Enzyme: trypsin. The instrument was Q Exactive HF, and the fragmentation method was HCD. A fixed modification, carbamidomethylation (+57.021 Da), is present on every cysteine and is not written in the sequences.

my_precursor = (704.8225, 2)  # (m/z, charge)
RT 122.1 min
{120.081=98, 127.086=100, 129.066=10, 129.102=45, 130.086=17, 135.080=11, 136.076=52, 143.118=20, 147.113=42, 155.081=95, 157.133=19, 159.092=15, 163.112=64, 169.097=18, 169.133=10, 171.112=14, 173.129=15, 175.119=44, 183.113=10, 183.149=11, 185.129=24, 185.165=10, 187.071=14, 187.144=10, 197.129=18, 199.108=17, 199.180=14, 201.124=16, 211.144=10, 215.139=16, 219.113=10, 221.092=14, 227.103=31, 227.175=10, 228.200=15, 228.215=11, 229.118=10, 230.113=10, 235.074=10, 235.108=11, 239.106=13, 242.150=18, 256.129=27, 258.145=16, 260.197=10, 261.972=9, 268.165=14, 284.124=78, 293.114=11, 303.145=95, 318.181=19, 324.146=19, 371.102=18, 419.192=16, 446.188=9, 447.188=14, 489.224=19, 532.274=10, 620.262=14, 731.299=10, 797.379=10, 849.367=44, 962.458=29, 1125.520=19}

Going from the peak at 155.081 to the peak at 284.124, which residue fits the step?
The two peaks differ by 129.043; this matches glutamate (E), residue mass 129.043.

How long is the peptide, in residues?
Residues: 11.

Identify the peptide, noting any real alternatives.
1) GPEYLTQMWHF - 0.99

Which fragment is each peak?
120.081 F immonium; 127.086 a2; 136.076 Y immonium; 155.081 b2; 159.092 W immonium; 187.144 int LT-28; 197.129 int LT-18; 199.108 int PE-28; 215.139 int LT; 227.103 int PE; 230.113 int TQ; 256.129 a3; 284.124 b3; 293.114 int EY; 303.145 y2; 324.146 int WH; 419.192 a4; 446.188 int QMW; 447.188 b4; 489.224 y3; 620.262 y4; 731.299 y5-17; 849.367 y6; 962.458 y7; 1125.520 y8

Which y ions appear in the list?
y2, y3, y4, y6, y7 and y8.

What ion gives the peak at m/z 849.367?
m/z 849.367: y6, the last 6 residues (TQMWHF), charge 1+.

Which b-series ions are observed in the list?
b2, b3 and b4.

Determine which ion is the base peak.
Ion a2 is the peak at m/z 127.086: the first 2 residues (GP), charge 1+, minus CO.